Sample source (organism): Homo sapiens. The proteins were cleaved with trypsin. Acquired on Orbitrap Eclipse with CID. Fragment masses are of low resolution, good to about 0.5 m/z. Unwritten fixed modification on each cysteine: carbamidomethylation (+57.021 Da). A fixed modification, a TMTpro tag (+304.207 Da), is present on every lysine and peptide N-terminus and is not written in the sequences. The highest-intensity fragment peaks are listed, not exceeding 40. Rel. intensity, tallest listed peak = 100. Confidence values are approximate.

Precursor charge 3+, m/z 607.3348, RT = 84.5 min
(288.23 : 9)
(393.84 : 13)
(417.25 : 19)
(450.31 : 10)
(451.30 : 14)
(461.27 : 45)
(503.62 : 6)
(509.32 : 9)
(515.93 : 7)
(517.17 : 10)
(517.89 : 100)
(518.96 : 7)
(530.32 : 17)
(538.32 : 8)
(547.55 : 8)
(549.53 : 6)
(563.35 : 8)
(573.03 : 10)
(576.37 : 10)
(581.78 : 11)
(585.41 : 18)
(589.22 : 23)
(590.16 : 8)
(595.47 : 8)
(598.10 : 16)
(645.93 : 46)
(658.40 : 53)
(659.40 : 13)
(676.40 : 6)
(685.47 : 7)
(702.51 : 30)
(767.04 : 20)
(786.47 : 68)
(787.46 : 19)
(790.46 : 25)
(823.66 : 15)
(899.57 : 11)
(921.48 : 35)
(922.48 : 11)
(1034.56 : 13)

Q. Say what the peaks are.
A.
| m/z | ion |
|---|---|
| 517.89 | b_6(2+) |
| 786.47 | y_7 |
| 658.40 | y_6 |
| 645.93 | b_9(2+) |
| 461.27 | b_5(2+) |
| 921.48 | b_5 |
| 702.51 | b_10(2+) |
| 790.46 | b_4 |
| 767.04 | b_11(2+) |
| 417.25 | y_3 |
| 787.46 | y_7 M+1 |
| 530.32 | y_4 |
| 823.66 | b_12(2+) |
| 393.84 | y_7(2+) |
| 659.40 | y_6 M+1 |
| 1034.56 | b_6 |
| 899.57 | y_8 |
| 922.48 | b_5 M+1 |
| 581.78 | b_7(2+) |
| 450.31 | y_8(2+) |
| 573.03 | y_10(2+) or b_7-H2O(2+) |
| 288.23 | y_2 |
| 563.35 | b_2 |
| 515.93 | y_9(2+) |
| 676.40 | b_3 |

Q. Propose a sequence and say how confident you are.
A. EELNMIQGALELR
Confidence: very high, 99%

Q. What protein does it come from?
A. Metal transporter CNNM4 (CNNM4, Q6P4Q7), residues 357 to 369.

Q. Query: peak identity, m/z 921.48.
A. The signal at m/z 921.48 corresponds to b_5, namely the first 5 residues (EELNM), charge 1+.